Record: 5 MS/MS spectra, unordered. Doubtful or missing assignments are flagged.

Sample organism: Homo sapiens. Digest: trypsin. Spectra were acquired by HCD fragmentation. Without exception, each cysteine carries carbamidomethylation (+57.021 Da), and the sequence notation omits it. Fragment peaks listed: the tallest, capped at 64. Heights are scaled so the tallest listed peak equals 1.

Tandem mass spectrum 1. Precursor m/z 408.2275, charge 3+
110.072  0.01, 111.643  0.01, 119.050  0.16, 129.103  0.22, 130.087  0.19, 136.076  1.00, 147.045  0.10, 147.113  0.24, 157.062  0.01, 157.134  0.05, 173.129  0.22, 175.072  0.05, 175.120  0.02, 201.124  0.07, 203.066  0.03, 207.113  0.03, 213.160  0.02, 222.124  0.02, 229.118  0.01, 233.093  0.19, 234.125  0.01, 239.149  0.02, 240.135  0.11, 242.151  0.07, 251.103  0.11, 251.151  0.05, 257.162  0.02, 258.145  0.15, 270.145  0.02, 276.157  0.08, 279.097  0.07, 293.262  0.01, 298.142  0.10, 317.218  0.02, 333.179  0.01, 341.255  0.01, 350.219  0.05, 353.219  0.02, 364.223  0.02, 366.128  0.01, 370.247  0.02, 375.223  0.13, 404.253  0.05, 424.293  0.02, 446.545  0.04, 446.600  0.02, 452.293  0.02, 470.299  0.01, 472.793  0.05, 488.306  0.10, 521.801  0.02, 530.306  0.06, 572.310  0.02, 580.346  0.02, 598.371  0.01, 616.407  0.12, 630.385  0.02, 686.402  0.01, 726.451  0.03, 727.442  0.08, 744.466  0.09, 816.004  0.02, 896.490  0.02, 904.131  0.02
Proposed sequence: YDSLQKIVEK
Confidence: near certain, 99%
PTMs: none
Protein match: Centrosomal protein of 85 kDa (CEP85, Q6P2H3)
Position in protein: 576-585
Observed mass: 1221.661 Da
Marked peaks: 129.10 (y1-H2O); 130.09 (y1-NH3); 136.08 (immonium Y); 147.11 (y1); 173.13 (int. SL-CO); 175.07 (int. DS-CO); 201.12 (int. SL); 203.07 (int. DS); 213.16 (int. IV); 229.12 (int. VE); 242.15 (int. LQ); 251.10 (a2); 257.16 (int. QK); 258.15 (y2-H2O); 276.16 (y2); 279.10 (b2); 341.26 (int. KIV); 364.22 (y6-NH3^2+); 366.13 (b3); 370.25 (int. LQK); 375.22 (y3); 470.30 (y4-H2O); 472.79 (y8^2+); 488.31 (y4); 521.80 (y9-NH3^2+); 530.31 (y9^2+); 616.41 (y5); 726.45 (y6-H2O); 727.44 (y6-NH3); 744.47 (y6)

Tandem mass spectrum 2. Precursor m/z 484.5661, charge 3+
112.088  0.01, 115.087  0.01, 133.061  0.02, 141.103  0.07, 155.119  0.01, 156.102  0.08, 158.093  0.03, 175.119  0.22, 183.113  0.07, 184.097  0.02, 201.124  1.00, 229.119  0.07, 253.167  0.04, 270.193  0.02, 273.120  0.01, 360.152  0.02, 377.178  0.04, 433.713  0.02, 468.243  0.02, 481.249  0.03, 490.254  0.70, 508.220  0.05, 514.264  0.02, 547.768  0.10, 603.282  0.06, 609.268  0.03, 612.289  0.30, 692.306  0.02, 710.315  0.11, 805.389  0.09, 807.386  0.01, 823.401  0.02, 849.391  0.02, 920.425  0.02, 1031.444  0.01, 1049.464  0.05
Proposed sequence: DIEDLRTTMSDR
Confidence: near certain, 99%
PTMs: none
Protein match: Centrosomal protein of 85 kDa (CEP85, Q6P2H3)
Position in protein: 739-750
Observed mass: 1450.676 Da
Marked peaks: 112.09 (immonium R-NH3); 158.09 (y1-NH3); 175.12 (y1); 201.12 (a2); 229.12 (b2); 270.19 (int. LR); 273.12 (y2-NH3); 360.15 (y3-NH3); 377.18 (y3); 433.71 (y7^2+); 481.25 (y8-H2O^2+); 490.25 (y8^2+); 508.22 (y4); 514.26 (int. EDLR); 547.77 (y9^2+); 603.28 (y10-H2O^2+); 609.27 (y5); 612.29 (y10^2+); 692.31 (y6-H2O); 710.32 (y6); 849.39 (y7-NH3)

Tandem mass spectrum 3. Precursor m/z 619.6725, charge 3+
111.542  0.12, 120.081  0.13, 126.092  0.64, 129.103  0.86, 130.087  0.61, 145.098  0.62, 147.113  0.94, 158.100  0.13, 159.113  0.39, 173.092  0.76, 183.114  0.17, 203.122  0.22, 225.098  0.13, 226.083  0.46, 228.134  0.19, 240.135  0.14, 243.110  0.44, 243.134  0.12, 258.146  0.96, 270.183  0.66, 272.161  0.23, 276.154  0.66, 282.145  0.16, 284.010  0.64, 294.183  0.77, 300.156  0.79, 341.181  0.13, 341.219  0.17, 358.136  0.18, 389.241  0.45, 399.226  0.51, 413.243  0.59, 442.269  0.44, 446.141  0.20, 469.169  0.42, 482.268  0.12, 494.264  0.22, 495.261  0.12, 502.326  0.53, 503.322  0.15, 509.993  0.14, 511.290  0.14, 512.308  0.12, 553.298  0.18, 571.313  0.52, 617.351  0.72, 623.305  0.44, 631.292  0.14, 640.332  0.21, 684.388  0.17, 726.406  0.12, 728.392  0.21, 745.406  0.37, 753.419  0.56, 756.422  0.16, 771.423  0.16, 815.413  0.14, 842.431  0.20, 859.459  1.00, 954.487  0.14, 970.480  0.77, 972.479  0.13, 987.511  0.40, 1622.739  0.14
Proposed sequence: [+42.0106]-TAVKELSVQNQDLIEK
Confidence: likely, 65%
Could also be: TAVK[+42.0106]ELSVQNQDLIEK [long shot, 35%]
Protein match: Centrosomal protein of 85 kDa (CEP85, Q6P2H3)
Position in protein: 630-645
Observed mass: 1855.996 Da
Marked peaks (top candidate): 129.10 (y1-H2O); 130.09 (y1-NH3); 147.11 (y1); 228.13 (int. VQ); 243.11 (int. QN); 243.13 (int. EL); 258.15 (y2-H2O); 276.15 (y2); 358.14 (int. NQD); 389.24 (y3); 442.27 (b4); 494.26 (y8^2+); 502.33 (y4); 553.30 (b5-H2O); 571.31 (b5); 617.35 (y5); 684.39 (b6); 728.39 (y6-NH3); 745.41 (y6); 753.42 (b7-H2O); 771.42 (b7); 842.43 (y7-NH3); 859.46 (y7); 970.48 (y8-NH3); 987.51 (y8)

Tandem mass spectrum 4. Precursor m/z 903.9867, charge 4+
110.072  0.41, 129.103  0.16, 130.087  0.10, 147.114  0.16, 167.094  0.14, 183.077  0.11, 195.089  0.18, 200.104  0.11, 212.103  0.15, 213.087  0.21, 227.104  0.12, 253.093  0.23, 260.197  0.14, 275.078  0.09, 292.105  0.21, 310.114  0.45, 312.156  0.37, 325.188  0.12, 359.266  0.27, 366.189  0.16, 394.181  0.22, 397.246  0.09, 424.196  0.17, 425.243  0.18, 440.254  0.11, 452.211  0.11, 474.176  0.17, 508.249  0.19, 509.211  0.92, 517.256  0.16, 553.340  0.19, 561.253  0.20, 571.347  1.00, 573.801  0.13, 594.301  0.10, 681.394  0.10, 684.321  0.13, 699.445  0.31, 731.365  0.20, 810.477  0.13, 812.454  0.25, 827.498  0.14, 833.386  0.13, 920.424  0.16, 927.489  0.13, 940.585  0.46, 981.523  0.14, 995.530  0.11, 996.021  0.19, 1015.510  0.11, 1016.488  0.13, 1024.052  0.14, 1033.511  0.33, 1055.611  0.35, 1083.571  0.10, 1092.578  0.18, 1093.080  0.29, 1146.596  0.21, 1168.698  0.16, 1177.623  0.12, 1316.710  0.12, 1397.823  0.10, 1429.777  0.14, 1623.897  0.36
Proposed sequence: AQGHDPNLSLLLGIHSAQHPETQLDLQKPDVIK
Confidence: near certain, 99%
PTMs: none
Protein match: Centrosomal protein of 85 kDa (CEP85, Q6P2H3)
Position in protein: 695-727
Observed mass: 3611.918 Da
Marked peaks: 110.07 (immonium H); 129.10 (y1-H2O); 130.09 (y1-NH3); 147.11 (y1); 167.09 (int. GH-CO); 183.08 (b2-NH3); 195.09 (int. GH); 200.10 (b2); 212.10 (int. PN); 213.09 (int. DP); 227.10 (int. PE); 253.09 (int. HD); 260.20 (y2); 310.11 (int. GHD); 312.16 (int. PDV); 325.19 (int. PNL); 359.27 (y3); 366.19 (a4); 394.18 (b4); 424.20 (int. HSAQ); 425.24 (int. PDVI); 440.25 (int. KPDV); 508.25 (b10-H2O^2+); 509.21 (b5); 517.26 (b10^2+); 553.34 (y5-H2O); 571.35 (y5); 573.80 (b11^2+); 684.32 (int. PETQLD); 699.45 (y6); 810.48 (y7-NH3); 812.45 (y14^2+); 827.50 (y7); 833.39 (b8); 920.42 (b9); 940.59 (y8); 995.53 (b19^2+); 1015.51 (b10-H2O); 1016.49 (b10-NH3); 1024.05 (y18^2+); 1033.51 (b10); 1055.61 (y9); 1083.57 (y19-H2O^2+); 1092.58 (y19^2+); 1093.08 (y19^2+ iso1); 1146.60 (b11); 1168.70 (y10); 1177.62 (y21^2+); 1316.71 (b13); 1429.78 (b14); 1623.90 (y14)

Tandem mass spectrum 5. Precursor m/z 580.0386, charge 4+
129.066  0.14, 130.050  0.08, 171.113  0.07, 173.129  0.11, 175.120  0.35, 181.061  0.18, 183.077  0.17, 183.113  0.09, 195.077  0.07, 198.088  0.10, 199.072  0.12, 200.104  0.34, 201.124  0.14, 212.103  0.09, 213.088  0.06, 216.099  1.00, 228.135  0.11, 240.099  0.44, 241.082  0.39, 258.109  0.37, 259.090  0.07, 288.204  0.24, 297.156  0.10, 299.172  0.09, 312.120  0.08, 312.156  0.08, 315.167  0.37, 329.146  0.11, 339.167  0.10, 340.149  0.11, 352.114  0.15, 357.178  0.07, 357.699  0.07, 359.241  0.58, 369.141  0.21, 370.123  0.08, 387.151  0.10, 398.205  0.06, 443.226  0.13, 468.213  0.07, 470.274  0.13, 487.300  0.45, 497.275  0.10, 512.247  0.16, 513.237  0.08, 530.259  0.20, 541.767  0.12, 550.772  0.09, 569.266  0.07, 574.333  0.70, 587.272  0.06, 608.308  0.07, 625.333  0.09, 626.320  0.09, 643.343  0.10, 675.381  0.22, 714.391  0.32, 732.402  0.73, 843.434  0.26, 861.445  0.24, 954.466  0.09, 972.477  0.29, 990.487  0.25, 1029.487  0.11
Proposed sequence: SQVQSLEQEVAQEEGTSQALR
Confidence: near certain, 99%
PTMs: none
Protein match: Centrosomal protein of 85 kDa (CEP85, Q6P2H3)
Position in protein: 595-615
Observed mass: 2316.125 Da
Marked peaks: 171.11 (int. VA); 173.13 (int. SL-CO); 175.12 (y1); 183.11 (int. SL-H2O); 198.09 (b2-H2O); 199.07 (b2-NH3); 200.10 (int. AQ); 201.12 (int. SL); 216.10 (b2); 228.14 (int. QV); 240.10 (int. EQ-H2O); 258.11 (int. EQ); 288.20 (y2); 297.16 (b3-H2O); 299.17 (int. VAQ); 315.17 (b3); 329.15 (int. AQE); 339.17 (int. QEV-H2O); 357.18 (int. QEV); 357.70 (y7-H2O^2+); 359.24 (y3); 369.14 (int. EQE-H2O); 387.15 (int. EQE); 443.23 (b4); 470.27 (y4-NH3); 487.30 (y4); 512.25 (b5-H2O); 513.24 (b5-NH3); 530.26 (b5); 550.77 (y10-H2O^2+); 574.33 (y5); 625.33 (b6-H2O); 626.32 (b6-NH3); 643.34 (b6); 675.38 (y6); 714.39 (y7-H2O); 732.40 (y7); 843.43 (y8-H2O); 861.45 (y8); 972.48 (y9-H2O); 990.49 (y9); 1029.49 (b9)